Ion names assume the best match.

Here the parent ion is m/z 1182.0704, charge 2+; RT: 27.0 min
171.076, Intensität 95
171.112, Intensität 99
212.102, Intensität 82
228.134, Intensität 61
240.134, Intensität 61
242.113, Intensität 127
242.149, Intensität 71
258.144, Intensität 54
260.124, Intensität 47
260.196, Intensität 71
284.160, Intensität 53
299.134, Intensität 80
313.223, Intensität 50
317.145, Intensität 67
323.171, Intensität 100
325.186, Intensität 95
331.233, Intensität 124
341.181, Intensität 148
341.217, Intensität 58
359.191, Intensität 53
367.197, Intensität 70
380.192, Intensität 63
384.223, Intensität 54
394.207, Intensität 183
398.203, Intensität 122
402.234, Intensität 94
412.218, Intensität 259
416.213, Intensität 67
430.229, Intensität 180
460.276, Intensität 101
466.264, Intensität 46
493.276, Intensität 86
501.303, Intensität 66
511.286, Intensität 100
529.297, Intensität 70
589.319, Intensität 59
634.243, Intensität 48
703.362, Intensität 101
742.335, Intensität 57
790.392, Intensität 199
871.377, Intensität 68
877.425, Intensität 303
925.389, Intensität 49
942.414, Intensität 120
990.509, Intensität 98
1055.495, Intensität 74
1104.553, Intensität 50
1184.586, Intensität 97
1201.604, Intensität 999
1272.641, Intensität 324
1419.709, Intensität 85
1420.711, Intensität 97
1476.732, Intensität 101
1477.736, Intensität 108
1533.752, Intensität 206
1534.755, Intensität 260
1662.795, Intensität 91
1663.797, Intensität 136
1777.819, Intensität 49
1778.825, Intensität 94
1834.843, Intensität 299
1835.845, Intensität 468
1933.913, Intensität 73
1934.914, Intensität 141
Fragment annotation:
1201.604	y11
1835.845	y18 M+1
1272.641	y12
877.425	y8
1834.843	y18
1534.755	y15 M+1
412.218	b5-H2O
1533.752	y15
790.392	y7
430.229	b5
341.181	b4-H2O
1934.914	y19 M+1
1663.797	y16 M+1
242.113	STA-H2O internal
331.233	y3
1477.736	y14 M+1
460.276	y4
1476.732	y14
703.362	y6
511.286	b6-H2O
171.112	b2
990.509	y9
1184.586	y11-NH3
1420.711	y13 M+1
325.186	PNL internal
1778.825	y17 M+1
402.234	a5
1662.795	y16
1419.709	y13
212.102	PN internal
1933.913	y19
260.196	y2
529.297	b6
501.303	a6
228.134	NL internal
240.134	b3-H2O
589.319	y5
258.144	b3
359.191	b4
313.223	y3-H2O
1104.553	y10
1777.819	y17
260.124	STA internal
Top candidate: GLSTAVGDEGGFAPNLSSNEEAIK
Assignment confidence: 0.99
Elemental formula: C100H159N27O39; Theoretical neutral mass: 2362.1288 Da; Error: -1.1 ppm; Bonds covered: 21 of 23; Protein's organism: Tepidanaerobacter acetatoxydans; Measured neutral mass: 2362.126 Da

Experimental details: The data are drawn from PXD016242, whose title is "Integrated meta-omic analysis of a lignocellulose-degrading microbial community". The sample: organism: SEM1b microbial consortium (Ruminiclostridium thermocellum, Coprothermobacter proteolyticus, Methanothermobacter thermautotrophicus and others); material: cells from culture; medium: spruce cellulose medium; time: 18 h. Enzymatic digestion was performed using trypsin. Instrument: Q Exactive, HCD.